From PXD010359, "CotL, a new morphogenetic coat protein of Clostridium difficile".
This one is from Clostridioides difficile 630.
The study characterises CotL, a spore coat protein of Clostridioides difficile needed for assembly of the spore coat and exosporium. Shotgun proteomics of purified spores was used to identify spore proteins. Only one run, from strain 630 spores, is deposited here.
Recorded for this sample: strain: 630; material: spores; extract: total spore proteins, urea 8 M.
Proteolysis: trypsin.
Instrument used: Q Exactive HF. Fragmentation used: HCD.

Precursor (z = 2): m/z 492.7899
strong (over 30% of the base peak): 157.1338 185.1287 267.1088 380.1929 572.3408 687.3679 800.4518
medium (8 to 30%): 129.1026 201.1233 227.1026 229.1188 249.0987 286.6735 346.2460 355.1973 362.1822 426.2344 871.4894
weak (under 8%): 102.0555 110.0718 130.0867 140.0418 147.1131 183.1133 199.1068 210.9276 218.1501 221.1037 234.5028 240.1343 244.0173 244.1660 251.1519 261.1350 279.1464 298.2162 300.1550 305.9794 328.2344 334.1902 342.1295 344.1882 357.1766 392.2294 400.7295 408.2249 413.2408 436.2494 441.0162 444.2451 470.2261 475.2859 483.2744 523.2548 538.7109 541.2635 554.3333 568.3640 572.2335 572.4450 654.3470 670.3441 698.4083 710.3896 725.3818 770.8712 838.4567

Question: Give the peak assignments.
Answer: {"102.06": "imm. E", "129.10": "y1-H2O", "130.09": "y1-NH3", "147.11": "y1", "157.13": "a2", "185.13": "b2", "199.11": "int PE-CO", "201.12": "y2-NH3", "218.15": "y2", "227.10": "int PE", "229.12": "int ID", "286.67": "y5(2+)", "298.22": "b3", "300.16": "int AID", "328.23": "y3-H2O", "342.13": "int DPE", "344.19": "y6(2+)", "346.25": "y3", "355.20": "int PEK", "400.73": "y7(2+)", "413.24": "b4", "426.23": "int PEKA", "436.25": "y8(2+)", "470.23": "int DPEK", "475.29": "y4", "554.33": "y5-H2O", "572.34": "y5", "670.34": "y6-NH3", "687.37": "y6", "800.45": "y7", "871.49": "y8"}

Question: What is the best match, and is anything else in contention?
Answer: LAIDPEKAK 99%

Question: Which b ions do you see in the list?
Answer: b2, b3 and b4.

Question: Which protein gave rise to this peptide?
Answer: Phosphomethylpyrimidine synthase (thiC, Q186R0), residues 387 to 395.

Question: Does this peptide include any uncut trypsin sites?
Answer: 1 skipped, after K7.